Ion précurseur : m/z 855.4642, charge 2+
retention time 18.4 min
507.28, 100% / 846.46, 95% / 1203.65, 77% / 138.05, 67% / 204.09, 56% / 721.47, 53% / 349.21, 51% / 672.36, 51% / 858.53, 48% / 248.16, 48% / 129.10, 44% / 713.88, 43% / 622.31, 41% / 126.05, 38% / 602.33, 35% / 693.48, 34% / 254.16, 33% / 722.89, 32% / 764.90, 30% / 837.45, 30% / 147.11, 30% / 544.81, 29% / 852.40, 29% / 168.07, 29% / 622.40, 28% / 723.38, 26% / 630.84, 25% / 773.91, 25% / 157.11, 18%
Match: RPGLVVVHTEDGTTTK - near certain, 99%
Theoretical neutral mass: 1708.9108 Da | Cleavages seen: 10 of 15 | Protein match: ATP synthase F(1) complex subunit delta, mitochondrial (Atp5f1d, Q9D3D9) | Residues: 81-96 | Observed mass: 1708.914 Da | Cleavage: one end was not made by the enzyme
Assignments:
ion	m/z
y5	507.28
parent-H2O++	846.46
b11	1203.65
b7	721.47
y3	349.21
b13-H2O++	672.36
b8	858.53
y2	248.16
y1-H2O	129.10
y6	622.31
b11++	602.33
a7	693.48
b2	254.16
b14-H2O++	722.89
y1	147.11
b10++	544.81
y8	852.40
b6	622.40
b14-NH3++	723.38
b12++	630.84

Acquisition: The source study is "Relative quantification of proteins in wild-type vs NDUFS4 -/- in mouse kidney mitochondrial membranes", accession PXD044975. The sample was sourced from Mus musculus. Recorded for this sample: material: kidney mitochondrial membranes; genotype: wild type; health: healthy; time: age 4-5 weeks. Proteolysis: trypsin. Instrument = Q Exactive HF; fragmentation = HCD.